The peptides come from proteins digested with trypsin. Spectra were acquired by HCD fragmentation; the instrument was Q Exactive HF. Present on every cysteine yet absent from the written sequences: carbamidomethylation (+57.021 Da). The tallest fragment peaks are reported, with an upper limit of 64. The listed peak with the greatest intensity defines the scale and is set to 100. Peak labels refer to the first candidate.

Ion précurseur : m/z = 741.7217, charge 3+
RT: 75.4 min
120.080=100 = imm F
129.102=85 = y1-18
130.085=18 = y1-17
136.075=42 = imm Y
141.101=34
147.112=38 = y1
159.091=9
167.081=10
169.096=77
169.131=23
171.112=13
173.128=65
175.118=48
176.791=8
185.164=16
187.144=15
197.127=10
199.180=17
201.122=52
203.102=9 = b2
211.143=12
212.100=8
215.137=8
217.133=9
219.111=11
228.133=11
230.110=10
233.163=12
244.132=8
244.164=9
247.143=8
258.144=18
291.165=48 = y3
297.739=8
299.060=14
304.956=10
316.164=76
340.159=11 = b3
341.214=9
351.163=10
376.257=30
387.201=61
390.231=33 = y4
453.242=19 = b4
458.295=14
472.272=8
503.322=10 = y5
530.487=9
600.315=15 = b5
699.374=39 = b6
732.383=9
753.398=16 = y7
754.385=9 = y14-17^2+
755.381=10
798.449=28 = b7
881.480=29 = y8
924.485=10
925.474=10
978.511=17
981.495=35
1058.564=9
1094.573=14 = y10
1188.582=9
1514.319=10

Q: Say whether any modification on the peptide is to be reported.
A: No reportable modification.

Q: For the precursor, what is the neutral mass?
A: From (m/z − 1.00728) × 3 we get 2222.143 Da.

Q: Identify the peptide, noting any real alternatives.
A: TTHLFVVTTENVQSYIVSGK (prob. 99%)